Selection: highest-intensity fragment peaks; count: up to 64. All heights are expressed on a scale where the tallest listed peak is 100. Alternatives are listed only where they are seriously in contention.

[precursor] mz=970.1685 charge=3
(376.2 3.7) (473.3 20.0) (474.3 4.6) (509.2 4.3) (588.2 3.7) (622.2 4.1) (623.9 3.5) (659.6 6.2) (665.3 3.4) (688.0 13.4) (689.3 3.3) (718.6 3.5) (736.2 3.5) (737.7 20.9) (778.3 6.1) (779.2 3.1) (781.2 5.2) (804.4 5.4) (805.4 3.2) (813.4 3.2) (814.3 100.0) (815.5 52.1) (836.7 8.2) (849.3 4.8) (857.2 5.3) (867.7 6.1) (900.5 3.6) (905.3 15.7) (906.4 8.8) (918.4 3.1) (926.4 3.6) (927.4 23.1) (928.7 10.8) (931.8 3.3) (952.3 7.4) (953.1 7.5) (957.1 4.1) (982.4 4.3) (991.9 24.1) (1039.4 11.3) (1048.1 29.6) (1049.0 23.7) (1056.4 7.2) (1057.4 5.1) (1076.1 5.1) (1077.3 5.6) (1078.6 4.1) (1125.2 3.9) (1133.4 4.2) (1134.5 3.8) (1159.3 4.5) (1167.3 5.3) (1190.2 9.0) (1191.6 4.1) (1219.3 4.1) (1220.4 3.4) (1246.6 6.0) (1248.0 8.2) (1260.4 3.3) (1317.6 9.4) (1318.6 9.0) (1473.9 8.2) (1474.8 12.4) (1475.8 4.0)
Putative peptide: (tmt)-LSSTADTPMLAGVSEYELPEDPK(tmt)
Estimated probability: 0.99
Formula: C122[13C]8H208N26[15N]2O44S
Error: +0.3 ppm
Explained intensity: 62%
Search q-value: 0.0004
From protein: Fibroblast growth factor receptor 2 (FGFR2, P21802)
Location: 451-473
Neutral mass: 2907.484 Da
Labelled peaks: 376.2: y1; 473.3: y2; 474.3: y2 13C; 588.2: y3; 688.0: b12++; 689.3: b5; 737.7: b13++; 804.4: b6; 805.4: b6 13C; 814.3: y5; 815.5: y5 13C; 905.3: b7; 906.4: b7 13C; 927.4: y6; 991.9: b17++; 1048.1: b18++; 1056.4: y7; 1057.4: y7 13C; 1133.4: b9; 1246.6: b10; 1317.6: b11; 1318.6: b11 13C; 1473.9: b13

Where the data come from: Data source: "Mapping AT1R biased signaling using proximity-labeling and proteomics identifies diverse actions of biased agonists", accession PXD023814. The biological source of the sample is Homo sapiens. Sample details: material: cells (streptavidin-enriched proximity-labeled proteins); genotype: doxycycline-inducible AT1R-APEX overexpression; extract: biotin-streptavidin enrichment; method: TMT multiplexed labeling, Orbitrap. Proteins were cut into peptides with trypsin. The experiment used CID for fragmentation. Fragment m/z values are accurate only to about 0.5.